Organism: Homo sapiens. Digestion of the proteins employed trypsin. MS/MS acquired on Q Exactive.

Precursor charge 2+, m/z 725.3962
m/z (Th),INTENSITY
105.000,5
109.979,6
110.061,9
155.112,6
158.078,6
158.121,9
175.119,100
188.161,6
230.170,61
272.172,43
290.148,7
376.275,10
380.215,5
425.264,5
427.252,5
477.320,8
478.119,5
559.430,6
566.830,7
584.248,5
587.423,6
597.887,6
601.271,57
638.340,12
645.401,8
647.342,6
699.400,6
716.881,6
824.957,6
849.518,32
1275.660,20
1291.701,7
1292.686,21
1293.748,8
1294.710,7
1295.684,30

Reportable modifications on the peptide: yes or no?
Yes. Present: a TMT 6/10/11-plex tag on the N-terminus and a TMT 6/10/11-plex tag on K1.

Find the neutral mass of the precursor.
Taking the proton mass 1.00728 off the m/z and then multiplying by 2 gives 1448.778 Da.

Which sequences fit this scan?
(+229.16)-K(+229.16)FDSSHDR
Match probability: 85%

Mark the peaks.
175.119 = y1 +R, 290.148 = y2 +D, 601.271 = y5 +SSH, 587.423 = b1 +(+229.16)-K(+229.16), 849.518 = b3 +FD, 1275.660 = b7, 638.340 = b7(2+), 584.248 = y5-NH3, 559.430 = a1, 716.881 = prec-NH3(2+), 230.170 = cleaved tag

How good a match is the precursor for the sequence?
Calculation gives m/z 725.3962, hence an error of +0.1 ppm.

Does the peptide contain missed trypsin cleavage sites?
The missed-cleavage count is 1, with no cut after K1.